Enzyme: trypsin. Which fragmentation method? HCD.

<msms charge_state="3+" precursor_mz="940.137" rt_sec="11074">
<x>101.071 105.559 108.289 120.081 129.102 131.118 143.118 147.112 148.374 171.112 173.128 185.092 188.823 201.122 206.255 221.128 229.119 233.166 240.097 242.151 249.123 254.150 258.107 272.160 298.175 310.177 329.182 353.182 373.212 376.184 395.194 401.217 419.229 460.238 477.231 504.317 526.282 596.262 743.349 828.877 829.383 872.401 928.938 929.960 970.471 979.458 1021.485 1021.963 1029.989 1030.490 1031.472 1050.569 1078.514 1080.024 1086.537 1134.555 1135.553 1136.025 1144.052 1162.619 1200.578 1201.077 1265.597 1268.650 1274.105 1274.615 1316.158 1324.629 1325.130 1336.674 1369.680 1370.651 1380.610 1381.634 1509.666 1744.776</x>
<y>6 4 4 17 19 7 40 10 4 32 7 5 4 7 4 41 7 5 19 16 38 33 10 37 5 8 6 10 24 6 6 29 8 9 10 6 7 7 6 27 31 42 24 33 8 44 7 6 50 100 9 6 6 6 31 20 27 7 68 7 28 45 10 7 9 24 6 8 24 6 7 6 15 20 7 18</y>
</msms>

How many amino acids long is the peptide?
It has 25 residues.

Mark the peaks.
101.07 = imm(Q); 120.08 = imm(F); 129.10 = y1-H2O; 143.12 = a2; 147.11 = y1; 171.11 = b2; 173.13 = internal VT-CO; 201.12 = internal VT; 221.13 = internal TF-CO; 229.12 = internal ID; 249.12 = internal TF; 254.15 = b3-H2O; 272.16 = b3; 310.18 = y2; 376.18 = internal FID; 401.22 = b4-H2O; 419.23 = b4; 477.23 = internal TFID; 828.88 = y14^2+; 829.38 = y14^2+ 13C; 872.40 = y15^2+; 928.94 = y16^2+; 970.47 = y17-H2O^2+; 979.46 = y17^2+; 1021.49 = y18-NH3^2+; 1029.99 = y18^2+; 1030.49 = y18^2+ 13C; 1086.54 = y19^2+; 1135.55 = y20-NH3^2+; 1144.05 = y20^2+; 1162.62 = b11; 1200.58 = y21^2+; 1201.08 = y21^2+ 13C; 1265.60 = y22-NH3^2+; 1268.65 = y10; 1274.11 = y22^2+; 1274.62 = y22^2+ 13C; 1316.16 = y23-NH3^2+; 1324.63 = y23^2+; 1325.13 = y23^2+ 13C; 1369.68 = y11

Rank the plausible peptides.
AVTFIDLTTLSGDDTSSNIQRLC[Carbamidomethyl]YK
Chance of being right: 99%
Other contenders: n/a

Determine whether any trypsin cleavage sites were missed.
Cleavage did not occur after R21; the total is 1.

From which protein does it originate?
Deoxyribose-phosphate aldolase (DERA, Q9Y315), residues 50 to 74.

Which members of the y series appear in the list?
y1, y2, y10, y11, y14, y15, y16, y17, y18, y19, y20, y21, y22 and y23.

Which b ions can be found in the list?
b2, b3, b4 and b11.